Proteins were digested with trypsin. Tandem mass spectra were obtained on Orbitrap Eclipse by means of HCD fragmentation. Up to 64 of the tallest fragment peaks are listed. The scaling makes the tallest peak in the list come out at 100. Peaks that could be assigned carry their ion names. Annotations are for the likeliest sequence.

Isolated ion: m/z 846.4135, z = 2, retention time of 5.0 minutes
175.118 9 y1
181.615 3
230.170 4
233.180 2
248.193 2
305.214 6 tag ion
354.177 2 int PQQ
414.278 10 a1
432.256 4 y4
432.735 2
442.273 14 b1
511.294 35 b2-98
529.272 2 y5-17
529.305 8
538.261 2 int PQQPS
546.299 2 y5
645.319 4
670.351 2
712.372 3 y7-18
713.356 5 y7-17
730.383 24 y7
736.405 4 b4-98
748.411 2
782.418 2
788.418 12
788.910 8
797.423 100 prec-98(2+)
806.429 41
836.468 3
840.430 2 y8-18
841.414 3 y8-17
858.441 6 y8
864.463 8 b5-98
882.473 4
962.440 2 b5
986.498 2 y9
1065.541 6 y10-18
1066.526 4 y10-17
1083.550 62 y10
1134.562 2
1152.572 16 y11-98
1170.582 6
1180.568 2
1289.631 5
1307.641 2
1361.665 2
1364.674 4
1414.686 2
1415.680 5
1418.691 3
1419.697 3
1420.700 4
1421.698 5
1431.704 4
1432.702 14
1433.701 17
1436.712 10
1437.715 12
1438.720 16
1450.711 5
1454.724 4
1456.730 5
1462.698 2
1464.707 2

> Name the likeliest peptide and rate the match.
(tmtpro)-HS(ph)PQQPSNGSLR
Confidence: 99%
Competing matches: none

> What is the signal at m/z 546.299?
Assignment for m/z 546.299: y5, i.e. the last 5 residues (NGSLR), charge 1+.

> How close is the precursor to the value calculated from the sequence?
Expected m/z 846.4129; deviation +0.7 ppm.

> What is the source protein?
Tight junction protein 1 (TJP1, Q07157), residues 328 to 339.